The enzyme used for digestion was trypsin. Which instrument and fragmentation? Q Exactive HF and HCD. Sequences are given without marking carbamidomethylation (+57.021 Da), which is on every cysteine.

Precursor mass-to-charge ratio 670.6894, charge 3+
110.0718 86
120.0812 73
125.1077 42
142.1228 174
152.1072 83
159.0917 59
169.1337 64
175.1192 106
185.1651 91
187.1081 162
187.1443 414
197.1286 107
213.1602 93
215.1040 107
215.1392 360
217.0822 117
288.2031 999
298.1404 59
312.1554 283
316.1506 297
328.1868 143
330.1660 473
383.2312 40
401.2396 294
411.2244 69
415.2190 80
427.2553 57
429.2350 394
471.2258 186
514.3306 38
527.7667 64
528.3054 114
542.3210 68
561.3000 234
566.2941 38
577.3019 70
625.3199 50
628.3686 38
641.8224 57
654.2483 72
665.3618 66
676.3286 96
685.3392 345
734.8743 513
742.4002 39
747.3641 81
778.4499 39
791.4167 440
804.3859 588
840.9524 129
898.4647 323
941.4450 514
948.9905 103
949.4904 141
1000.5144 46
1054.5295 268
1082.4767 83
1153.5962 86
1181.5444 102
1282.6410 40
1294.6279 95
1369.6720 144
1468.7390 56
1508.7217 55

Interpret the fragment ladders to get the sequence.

The neutral mass is 2009.046 Da for the 3+ precursor at m/z 670.6894.

Reading the y ions from the C-terminus, with water plus a proton (19.018) as the start:
y1 175.1192: +156.1014 = R
y2 288.2031: +113.0839 = L/I
y? 561.3000: +273.0969 = a gap that fits C(+57.02) + L/I, or S + W (order open)
y? 676.3286: +115.0286 = D
y? 747.3641: +71.0355 = A
y? 804.3859: +57.0218 = G
y? 941.4450: +137.0591 = H
y? 1054.5295: +113.0845 = L/I
y? 1153.5962: +99.0667 = V
y? 1282.6410: +129.0448 = E
y? 1369.6720: +87.0310 = S
y? 1468.7390: +99.0670 = V
How far from the last y ion to MH+? 541.31 = a gap, left open

Starting from a proton (1.007), the b series reads from the N-terminus:
b2 215.1392: +214.1319 = a gap that fits L/I + T (order open)
b3 330.1660: +115.0268 = D
b4 429.2350: +99.0690 = V
b5 542.3210: +113.0860 = L/I

From these steps alone: <gap 214.1319>DVLVSEVLHGAD<gap 273.0969>LR. Read L as L or I.

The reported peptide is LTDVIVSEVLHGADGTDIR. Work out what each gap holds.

214.1319 = LT (calculated 214.132)
273.0969 = GTD (calculated 273.096)
Peptide mass: 2009.043 Da (calculated).

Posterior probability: 0.99
Explained peaks: Imm-H (110.0718), y1 (175.1192), VI-CO internal (185.1651), VS internal (187.1081), a2 (187.1443), b2-H2O (197.1286), VI internal (213.1602), DV internal (215.1040), b2 (215.1392), TD internal (217.0822), y2 (288.2031), TDV-H2O internal (298.1404), b3-H2O (312.1554), TDV internal (316.1506), DVI internal (328.1868), b3 (330.1660), a4 (401.2396), b4-H2O (411.2244), VSEV internal (415.2190), DVIV internal (427.2553), b4 (429.2350), y9(2+) (471.2258), y10(2+) (527.7667), b5 (542.3210), y5 (561.3000), y11(2+) (577.3019), y12(2+) (641.8224), y6 (676.3286), y13(2+) (685.3392), y14(2+) (734.8743), y7 (747.3641), y15(2+) (791.4167), y8 (804.3859), y16(2+) (840.9524), y17(2+) (898.4647), y9 (941.4450), y18(2+) (948.9905), y18(2+) M+1 (949.4904), y10 (1054.5295), y11 (1153.5962), y12 (1282.6410), y13 (1369.6720), y14 (1468.7390)